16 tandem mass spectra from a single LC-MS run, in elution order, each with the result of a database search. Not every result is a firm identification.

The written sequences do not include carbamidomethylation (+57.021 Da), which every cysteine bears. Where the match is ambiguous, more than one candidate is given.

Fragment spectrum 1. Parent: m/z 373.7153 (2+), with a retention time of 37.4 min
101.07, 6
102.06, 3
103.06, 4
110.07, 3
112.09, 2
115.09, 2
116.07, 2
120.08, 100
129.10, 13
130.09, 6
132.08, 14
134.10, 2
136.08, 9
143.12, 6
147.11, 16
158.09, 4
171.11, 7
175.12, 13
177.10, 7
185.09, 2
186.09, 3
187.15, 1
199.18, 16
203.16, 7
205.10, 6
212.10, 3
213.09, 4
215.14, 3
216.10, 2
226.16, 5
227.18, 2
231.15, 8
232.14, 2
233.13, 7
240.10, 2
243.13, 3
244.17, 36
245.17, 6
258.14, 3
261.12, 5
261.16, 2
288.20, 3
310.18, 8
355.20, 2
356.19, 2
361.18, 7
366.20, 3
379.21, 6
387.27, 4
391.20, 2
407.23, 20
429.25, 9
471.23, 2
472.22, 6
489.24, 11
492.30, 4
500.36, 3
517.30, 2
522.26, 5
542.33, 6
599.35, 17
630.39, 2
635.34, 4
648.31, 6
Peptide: FGIGQPK
Assignment confidence: good
Runners-up: none
PTMs: none
Precursor error: +5.0 ppm
Explained intensity: 52%
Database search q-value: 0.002
From protein: CCT-beta (CCT2, Q59YC4)
Residues: 218-224
Ions assigned: imm(Q) = 101.07; imm(F) = 120.08; y1-H2O = 129.10; y1-NH3 = 130.09; internal-GI-CO = 143.12; y1 = 147.11; internal-GQ-CO = 158.09; internal-GI = 171.11; a2 = 177.10; internal-GQ = 186.09; b2 = 205.10; y2-H2O = 226.16; y2 = 244.17; y3-NH3 = 355.20; internal-GIGQ = 356.19; y4 = 429.25; y5 = 542.33; y6 = 599.35

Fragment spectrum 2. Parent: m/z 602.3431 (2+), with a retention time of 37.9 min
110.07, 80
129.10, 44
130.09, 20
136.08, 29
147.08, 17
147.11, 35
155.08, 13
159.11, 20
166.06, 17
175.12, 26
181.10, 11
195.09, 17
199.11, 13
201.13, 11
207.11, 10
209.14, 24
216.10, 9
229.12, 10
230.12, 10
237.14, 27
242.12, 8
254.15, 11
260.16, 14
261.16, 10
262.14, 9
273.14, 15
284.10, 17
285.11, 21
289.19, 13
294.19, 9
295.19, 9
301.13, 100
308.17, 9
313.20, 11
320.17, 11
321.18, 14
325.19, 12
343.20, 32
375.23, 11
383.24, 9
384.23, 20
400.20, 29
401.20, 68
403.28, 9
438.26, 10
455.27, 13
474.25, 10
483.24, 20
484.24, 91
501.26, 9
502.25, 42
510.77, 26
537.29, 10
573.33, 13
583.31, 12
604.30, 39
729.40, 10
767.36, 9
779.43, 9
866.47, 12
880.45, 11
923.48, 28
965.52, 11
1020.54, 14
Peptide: RISDGSLLTNK
Assignment confidence: tentative
Runners-up: none
Ions assigned: y1-H2O = 129.10; y1-NH3 = 130.09; y1 = 147.11; y2 = 261.16; b7 = 729.40

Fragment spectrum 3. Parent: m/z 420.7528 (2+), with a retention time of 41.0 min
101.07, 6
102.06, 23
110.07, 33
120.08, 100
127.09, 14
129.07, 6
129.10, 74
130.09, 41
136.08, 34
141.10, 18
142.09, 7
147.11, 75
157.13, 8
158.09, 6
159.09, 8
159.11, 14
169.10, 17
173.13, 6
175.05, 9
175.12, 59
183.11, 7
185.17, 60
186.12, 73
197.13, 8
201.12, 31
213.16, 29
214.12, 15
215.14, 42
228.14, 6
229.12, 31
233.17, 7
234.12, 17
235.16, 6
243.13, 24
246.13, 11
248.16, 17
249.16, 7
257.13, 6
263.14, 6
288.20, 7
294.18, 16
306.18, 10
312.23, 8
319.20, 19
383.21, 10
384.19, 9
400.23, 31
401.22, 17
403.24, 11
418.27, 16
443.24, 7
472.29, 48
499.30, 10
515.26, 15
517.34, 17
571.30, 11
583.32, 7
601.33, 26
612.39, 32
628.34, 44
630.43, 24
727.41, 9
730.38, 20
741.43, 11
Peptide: VELVPQR
Assignment confidence: fair
Runners-up: LVINPER [speculative]
Ions assigned (top candidate): imm(Q) = 101.07; imm(E) = 102.06; y1-NH3 = 158.09; y1 = 175.12; a2 = 201.12; b2 = 229.12; y3-NH3 = 383.21; y3 = 400.23; y4 = 499.30; y5 = 612.39; y6 = 741.43

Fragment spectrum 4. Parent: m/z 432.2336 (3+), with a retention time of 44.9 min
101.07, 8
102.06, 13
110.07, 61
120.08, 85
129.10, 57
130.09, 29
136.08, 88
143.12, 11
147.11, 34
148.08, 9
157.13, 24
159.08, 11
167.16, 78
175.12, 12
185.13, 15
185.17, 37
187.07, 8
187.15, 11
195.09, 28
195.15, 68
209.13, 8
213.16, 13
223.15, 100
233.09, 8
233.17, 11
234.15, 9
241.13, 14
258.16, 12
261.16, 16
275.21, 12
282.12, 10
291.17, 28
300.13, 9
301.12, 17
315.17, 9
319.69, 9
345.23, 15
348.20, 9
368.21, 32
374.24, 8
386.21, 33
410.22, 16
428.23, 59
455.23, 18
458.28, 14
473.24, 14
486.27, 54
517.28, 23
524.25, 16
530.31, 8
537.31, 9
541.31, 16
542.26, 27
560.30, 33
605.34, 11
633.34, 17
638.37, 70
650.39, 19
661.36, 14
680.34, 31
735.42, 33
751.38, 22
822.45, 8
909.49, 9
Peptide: unknown

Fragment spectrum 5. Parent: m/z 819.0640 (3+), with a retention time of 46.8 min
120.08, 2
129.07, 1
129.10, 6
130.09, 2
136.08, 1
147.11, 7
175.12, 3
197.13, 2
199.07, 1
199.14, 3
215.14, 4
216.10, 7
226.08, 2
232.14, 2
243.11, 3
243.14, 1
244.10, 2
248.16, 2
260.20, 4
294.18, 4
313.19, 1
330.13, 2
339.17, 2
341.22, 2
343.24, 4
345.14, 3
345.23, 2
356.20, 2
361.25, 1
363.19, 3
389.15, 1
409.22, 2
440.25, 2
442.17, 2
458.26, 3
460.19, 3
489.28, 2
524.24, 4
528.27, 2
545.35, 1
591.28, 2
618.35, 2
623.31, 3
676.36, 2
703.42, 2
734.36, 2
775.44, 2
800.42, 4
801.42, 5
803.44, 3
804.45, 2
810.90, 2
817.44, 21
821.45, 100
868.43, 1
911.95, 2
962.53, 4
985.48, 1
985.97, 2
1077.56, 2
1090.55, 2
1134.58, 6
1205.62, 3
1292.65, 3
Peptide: ELNQFSVESSNEEESKKNDIK at M+1
Assignment confidence: good
Runners-up: none
PTMs: none
Explained intensity: 13%
Ions assigned: imm(F) = 120.08; y1-H2O = 129.10; y1-NH3 = 130.09; y1 = 147.11; a2 = 215.14; b2 = 243.14; y2 = 260.20; b3-H2O = 339.17; y4 = 489.28; y15^2+ = 868.43; y16^2+ = 911.95; y17^2+ = 985.48
Likely also present: TNESAGDGTTSATVLGR (2+), giving y1 = 175.12; b2 = 216.10; y2 = 232.14; y3 = 345.23; y7 = 703.42; y10 = 962.53; y11 = 1077.56; y12 = 1134.58; y13 = 1205.62; y14 = 1292.65

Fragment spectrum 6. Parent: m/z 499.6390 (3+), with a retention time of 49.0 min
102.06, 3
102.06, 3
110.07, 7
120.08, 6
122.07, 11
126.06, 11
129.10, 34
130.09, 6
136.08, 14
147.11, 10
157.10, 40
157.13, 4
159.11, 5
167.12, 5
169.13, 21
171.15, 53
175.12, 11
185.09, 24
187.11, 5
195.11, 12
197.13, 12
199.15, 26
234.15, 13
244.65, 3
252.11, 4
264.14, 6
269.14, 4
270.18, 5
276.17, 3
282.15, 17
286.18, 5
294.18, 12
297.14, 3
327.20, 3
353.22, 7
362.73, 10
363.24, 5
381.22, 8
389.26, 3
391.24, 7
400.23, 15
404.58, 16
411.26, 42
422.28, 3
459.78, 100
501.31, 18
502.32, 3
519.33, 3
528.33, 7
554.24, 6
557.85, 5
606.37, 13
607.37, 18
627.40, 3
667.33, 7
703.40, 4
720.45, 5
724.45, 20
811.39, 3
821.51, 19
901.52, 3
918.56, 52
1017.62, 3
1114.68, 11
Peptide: unidentified

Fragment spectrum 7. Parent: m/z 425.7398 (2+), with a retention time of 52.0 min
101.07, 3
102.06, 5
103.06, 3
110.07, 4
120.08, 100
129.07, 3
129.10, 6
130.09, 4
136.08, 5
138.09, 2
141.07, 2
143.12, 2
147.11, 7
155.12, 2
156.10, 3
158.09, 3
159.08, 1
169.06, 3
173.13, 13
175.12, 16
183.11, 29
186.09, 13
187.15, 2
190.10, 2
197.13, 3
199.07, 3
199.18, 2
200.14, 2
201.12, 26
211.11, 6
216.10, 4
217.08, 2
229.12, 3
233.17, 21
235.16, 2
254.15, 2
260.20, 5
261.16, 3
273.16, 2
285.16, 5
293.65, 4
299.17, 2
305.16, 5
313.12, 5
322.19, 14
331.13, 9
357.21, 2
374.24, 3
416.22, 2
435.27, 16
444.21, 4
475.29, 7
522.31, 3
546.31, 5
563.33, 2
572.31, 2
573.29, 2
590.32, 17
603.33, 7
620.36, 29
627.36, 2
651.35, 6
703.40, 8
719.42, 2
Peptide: FLDTNIK
Assignment confidence: good
Runners-up: none
PTMs: none
Precursor error: +6.4 ppm
Explained intensity: 42%
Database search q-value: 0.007
From protein: Mitochondrial import inner membrane translocase subunit TIM8 (TIM8, Q59MI8)
Residues: 74-80
Ions assigned: imm(F) = 120.08; y1-H2O = 129.10; y1-NH3 = 130.09; y1 = 147.11; a2 = 233.17; y2 = 260.20; b2 = 261.16; internal-DTN-H2O = 313.12; internal-DTN = 331.13; y3-NH3 = 357.21; y3 = 374.24; internal-LDTN = 444.21; y4 = 475.29; y5-H2O = 572.31; y5-NH3 = 573.29; y5 = 590.32; y6 = 703.40

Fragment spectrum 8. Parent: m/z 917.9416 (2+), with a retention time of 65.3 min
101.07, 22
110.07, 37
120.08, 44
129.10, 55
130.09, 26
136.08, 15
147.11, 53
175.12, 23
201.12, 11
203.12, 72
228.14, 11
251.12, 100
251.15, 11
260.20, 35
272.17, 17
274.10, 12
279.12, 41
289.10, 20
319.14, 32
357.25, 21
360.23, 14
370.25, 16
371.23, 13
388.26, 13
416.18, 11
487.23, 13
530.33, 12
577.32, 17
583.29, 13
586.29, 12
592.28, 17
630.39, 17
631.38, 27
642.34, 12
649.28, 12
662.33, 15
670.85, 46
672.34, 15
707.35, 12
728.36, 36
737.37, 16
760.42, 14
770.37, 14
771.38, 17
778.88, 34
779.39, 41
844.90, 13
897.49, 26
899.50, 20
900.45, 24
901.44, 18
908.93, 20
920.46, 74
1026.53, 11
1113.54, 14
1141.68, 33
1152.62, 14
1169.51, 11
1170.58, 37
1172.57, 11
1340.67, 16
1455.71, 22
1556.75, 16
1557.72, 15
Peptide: FMTNGLGSEHESGVQIK at M+1
Assignment confidence: good
Runners-up: none
PTMs: none
Explained intensity: 45%
Ions assigned: imm(Q) = 101.07; imm(H) = 110.07; imm(F) = 120.08; y1-H2O = 129.10; y1-NH3 = 130.09; y1 = 147.11; internal-GLG = 228.14; a2 = 251.12; y2 = 260.20; internal-GSE = 274.10; b2 = 279.12; y3-H2O = 370.25; y3-NH3 = 371.23; y3 = 388.26; y6 = 631.38; y12^2+ = 642.34; y13-NH3^2+ = 662.33; y13^2+ = 670.85; y7 = 760.42; y8 = 897.49; p-NH3^2+ = 908.93; y9 = 1026.53; y11 = 1170.58

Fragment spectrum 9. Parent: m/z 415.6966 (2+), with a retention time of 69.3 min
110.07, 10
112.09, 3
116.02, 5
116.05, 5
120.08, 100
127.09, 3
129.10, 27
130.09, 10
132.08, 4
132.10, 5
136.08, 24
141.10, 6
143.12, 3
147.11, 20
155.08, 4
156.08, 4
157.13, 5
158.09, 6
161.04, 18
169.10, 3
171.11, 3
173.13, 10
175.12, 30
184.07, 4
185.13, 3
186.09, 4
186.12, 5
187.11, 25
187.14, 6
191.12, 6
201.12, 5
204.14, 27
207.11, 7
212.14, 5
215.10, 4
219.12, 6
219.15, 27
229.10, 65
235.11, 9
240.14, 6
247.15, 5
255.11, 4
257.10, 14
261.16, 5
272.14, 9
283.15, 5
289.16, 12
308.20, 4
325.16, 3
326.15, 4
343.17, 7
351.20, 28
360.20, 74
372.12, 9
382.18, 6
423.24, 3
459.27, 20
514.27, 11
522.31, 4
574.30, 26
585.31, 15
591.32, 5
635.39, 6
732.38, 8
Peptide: no peptide assigned

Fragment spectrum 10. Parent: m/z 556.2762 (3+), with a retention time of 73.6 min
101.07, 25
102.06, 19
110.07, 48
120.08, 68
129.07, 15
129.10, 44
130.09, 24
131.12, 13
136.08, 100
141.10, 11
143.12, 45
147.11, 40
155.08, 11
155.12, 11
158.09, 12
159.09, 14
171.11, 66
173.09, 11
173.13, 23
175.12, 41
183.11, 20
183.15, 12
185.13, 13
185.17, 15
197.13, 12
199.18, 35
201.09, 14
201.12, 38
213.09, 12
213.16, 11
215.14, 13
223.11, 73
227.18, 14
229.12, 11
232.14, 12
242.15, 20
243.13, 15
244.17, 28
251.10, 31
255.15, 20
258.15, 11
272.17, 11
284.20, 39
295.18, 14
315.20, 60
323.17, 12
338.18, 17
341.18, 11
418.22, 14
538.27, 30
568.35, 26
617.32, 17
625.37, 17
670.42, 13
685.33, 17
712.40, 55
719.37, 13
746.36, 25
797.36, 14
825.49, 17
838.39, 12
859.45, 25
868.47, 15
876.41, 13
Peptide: GALHCIGATTFAEYR
Assignment confidence: tentative
Runners-up: none
Ions assigned: a2 = 101.07; imm(E) = 102.06; imm(H) = 110.07; imm(F) = 120.08; b2 = 129.07; imm(Y) = 136.08; y1-NH3 = 158.09; y1 = 175.12; b3 = 242.15; y2 = 338.18; y5 = 685.33

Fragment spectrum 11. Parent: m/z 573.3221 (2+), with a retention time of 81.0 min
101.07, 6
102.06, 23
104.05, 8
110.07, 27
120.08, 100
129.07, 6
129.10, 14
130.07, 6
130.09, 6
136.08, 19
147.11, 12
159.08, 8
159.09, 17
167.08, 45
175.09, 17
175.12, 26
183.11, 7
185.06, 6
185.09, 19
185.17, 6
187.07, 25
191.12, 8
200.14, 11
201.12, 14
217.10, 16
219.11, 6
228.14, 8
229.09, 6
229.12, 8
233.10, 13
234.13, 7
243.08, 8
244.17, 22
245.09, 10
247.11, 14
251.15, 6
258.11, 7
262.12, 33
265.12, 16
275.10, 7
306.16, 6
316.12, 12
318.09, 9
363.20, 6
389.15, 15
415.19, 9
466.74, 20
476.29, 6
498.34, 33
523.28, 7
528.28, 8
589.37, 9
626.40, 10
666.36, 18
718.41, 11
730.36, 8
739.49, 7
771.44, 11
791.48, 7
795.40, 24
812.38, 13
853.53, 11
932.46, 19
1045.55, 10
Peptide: EYNLQPILR
Assignment confidence: good
Runners-up: none
PTMs: none
Precursor error: +4.9 ppm
Explained intensity: 19%
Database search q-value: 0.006
From protein: Vacuolar transporter chaperone (VTC3, A0A1D8PSJ6)
Residues: 345-353
Ions assigned: imm(Q) = 101.07; a1 = 102.06; imm(Y) = 136.08; y1 = 175.12; a2 = 265.12; b2-H2O = 275.10; b3-H2O = 389.15; y4 = 498.34; y5 = 626.40; y6 = 739.49; y7 = 853.53
Likely also present: EMGEEVLHEYTQVR (3+), giving y5 = 666.36; y6 = 795.40; y7 = 932.46; y8 = 1045.55

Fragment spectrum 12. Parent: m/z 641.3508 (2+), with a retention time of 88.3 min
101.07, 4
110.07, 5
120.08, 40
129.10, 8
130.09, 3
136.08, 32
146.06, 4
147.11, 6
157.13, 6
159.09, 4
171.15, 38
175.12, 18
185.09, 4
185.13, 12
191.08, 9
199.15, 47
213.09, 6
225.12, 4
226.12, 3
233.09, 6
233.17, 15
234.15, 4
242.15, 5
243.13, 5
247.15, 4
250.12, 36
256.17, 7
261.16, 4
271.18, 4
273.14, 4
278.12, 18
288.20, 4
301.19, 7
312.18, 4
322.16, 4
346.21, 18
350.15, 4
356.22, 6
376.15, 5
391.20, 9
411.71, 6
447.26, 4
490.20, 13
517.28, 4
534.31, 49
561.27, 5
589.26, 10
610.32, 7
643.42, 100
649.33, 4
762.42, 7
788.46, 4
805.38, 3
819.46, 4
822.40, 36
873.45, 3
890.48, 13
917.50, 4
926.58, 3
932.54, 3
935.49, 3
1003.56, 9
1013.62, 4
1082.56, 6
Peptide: VVFIPDYNVSK at M+1
Assignment confidence: good
Runners-up: none
PTMs: none
Explained intensity: 40%
Ions assigned: imm(F) = 120.08; y1-H2O = 129.10; y1-NH3 = 130.09; imm(Y) = 136.08; y1 = 147.11; a2 = 171.15; b2 = 199.15; y2 = 234.15; b3 = 346.21; internal-PDY = 376.15; y7^2+ = 411.71; y4 = 447.26; internal-PDYN = 490.20; internal-PDYNV = 589.26; y5 = 610.32; y7-NH3 = 805.38; y7 = 822.40; y8 = 935.49; y9 = 1082.56
Likely also present: NYIQLDPYVR (2+), giving y1 = 175.12; b2 = 278.12; b3 = 391.20; y4 = 534.31; y5 = 649.33; y6 = 762.42; y7 = 890.48; y8 = 1003.56

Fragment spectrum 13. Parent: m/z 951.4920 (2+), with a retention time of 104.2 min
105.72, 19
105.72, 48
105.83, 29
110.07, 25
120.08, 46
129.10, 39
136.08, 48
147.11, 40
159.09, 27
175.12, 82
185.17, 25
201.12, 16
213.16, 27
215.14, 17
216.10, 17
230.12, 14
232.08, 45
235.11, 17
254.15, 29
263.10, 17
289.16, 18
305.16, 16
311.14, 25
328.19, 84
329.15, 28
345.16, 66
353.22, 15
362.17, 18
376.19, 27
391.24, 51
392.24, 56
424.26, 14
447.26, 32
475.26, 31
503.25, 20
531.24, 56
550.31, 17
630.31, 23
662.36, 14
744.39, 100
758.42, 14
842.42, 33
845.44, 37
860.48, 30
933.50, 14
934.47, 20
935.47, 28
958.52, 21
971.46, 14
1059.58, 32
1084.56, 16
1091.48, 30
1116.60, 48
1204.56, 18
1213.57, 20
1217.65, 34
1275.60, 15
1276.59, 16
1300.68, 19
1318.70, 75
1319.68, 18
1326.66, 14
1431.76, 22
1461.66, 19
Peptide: YVEALLEIEPENQQAR
Assignment confidence: tentative
Runners-up: none
Ions assigned: imm(Y) = 136.08; y1 = 175.12; y7 = 842.42; y8 = 971.46; y10 = 1213.57; y11 = 1326.66

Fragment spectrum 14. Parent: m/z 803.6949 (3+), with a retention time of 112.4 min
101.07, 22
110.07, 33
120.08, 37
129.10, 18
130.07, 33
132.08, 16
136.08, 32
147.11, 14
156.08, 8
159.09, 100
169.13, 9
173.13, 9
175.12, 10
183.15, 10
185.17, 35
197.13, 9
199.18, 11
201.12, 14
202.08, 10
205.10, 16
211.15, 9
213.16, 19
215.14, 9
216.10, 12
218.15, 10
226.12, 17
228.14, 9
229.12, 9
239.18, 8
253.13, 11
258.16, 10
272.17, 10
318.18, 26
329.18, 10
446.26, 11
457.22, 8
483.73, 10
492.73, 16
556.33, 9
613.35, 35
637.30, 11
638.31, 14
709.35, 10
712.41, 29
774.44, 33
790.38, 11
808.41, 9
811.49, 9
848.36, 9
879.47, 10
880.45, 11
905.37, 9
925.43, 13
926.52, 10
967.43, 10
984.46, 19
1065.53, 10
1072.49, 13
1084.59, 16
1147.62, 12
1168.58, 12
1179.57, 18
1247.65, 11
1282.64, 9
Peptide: unknown

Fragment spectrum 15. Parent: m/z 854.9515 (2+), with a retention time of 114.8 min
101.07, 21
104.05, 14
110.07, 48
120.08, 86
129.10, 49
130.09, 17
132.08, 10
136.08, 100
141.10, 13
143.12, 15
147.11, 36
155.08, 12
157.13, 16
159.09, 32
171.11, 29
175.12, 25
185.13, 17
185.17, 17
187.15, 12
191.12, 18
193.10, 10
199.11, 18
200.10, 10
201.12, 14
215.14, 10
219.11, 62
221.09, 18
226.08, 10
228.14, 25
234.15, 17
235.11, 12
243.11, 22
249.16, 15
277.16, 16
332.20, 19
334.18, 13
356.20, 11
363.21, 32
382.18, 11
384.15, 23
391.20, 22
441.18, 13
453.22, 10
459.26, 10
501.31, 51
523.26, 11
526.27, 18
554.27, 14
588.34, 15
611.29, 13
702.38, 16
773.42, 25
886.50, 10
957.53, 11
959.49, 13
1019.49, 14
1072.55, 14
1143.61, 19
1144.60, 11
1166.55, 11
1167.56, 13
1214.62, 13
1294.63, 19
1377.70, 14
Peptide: unidentified

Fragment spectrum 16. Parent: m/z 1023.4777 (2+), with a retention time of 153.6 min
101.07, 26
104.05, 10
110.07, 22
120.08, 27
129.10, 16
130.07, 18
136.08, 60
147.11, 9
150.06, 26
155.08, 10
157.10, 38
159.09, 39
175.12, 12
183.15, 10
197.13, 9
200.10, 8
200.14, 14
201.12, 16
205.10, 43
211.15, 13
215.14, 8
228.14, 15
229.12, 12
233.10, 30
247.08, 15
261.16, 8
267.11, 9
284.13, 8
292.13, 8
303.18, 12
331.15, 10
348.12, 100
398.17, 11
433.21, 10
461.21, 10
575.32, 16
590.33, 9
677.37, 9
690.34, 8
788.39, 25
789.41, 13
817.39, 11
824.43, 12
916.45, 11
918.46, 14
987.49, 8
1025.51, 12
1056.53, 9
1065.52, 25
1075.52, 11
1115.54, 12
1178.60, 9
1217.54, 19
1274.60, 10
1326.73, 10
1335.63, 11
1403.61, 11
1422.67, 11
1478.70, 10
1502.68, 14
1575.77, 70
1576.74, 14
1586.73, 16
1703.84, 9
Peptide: unassigned

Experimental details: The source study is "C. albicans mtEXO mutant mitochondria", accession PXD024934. The specimen is from Candida albicans. Experimental condition: material: isolated mitochondria; extract: FASP trypsin digest. The digesting enzyme was trypsin. The spectra come from LTQ Orbitrap Elite, and fragmentation was by HCD.